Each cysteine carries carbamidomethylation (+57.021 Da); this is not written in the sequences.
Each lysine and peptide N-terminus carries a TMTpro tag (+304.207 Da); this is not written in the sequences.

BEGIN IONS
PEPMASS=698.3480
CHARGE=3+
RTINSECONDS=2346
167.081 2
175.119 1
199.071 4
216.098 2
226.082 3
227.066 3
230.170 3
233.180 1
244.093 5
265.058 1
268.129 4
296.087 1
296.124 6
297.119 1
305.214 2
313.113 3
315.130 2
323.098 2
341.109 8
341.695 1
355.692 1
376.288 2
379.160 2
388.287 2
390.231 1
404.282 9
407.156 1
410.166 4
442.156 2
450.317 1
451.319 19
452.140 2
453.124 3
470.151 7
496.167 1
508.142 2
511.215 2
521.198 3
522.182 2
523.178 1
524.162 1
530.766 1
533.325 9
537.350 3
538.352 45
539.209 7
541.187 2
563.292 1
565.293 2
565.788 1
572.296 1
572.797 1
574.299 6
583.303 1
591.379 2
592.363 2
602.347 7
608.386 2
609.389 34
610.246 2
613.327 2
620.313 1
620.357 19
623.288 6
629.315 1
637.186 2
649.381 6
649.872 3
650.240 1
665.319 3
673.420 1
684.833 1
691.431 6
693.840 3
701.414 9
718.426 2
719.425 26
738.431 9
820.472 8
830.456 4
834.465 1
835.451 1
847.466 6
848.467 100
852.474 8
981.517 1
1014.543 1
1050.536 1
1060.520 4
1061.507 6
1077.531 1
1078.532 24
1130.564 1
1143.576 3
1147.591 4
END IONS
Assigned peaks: 451.319 -> y1 +K, 538.352 -> y2 +S, 609.389 -> y3 +A, 738.431 -> y4 +E, 852.474 -> y5 +N, 981.517 -> y6 +E, 623.288 -> y8^2 +PS[Phospho], 404.282 -> b1 +V, 533.325 -> b2 +E, 620.357 -> b3 +S, 719.425 -> b4 +V, 848.467 -> b5 +E, 591.379 -> y3-H2O, 834.465 -> y5-H2O, 835.451 -> y5-NH3, 1050.536 -> y7-H3PO4, 1147.591 -> y8-H3PO4, 574.299 -> y8-H3PO4^2, 602.347 -> b3-H2O, 701.414 -> b4-H2O, 830.456 -> b5-H2O, 1014.543 -> b7-H3PO4, 1143.576 -> b8-H3PO4, 376.288 -> a1, 592.363 -> a3, 691.431 -> a4, 820.472 -> a5, 216.098 -> EN-CO internal, 226.082 -> EN-H2O internal, 244.093 -> EN internal, 265.058 -> PS[Phospho] internal, 297.119 -> NEA-H2O internal, 315.130 -> NEA internal, 508.142 -> PS[Phospho]EN internal, 637.186 -> PS[Phospho]ENE internal, 305.214 -> intact tag
Likeliest peptide: VESVEPS[Phospho]ENEASK
Confidence: 99%
PTMs: phosphorylation on S7 | Elemental formula: C73[13C]14H144N17[15N]4O35P | Precursor mass error: -0.0 ppm | Bond coverage: 11 of 12 | Protein match: Pinin (PNN, Q9H307) | Position in protein: 411-423 | Organism: Homo sapiens

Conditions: Material from Homo sapiens was analysed. The sample: run type: fraction series; extract: Fe-NTA phosphopeptide enrichment; fraction: 19. Digestion protease: trypsin. The spectra come from Orbitrap Ascend, and fragmentation was by HCD.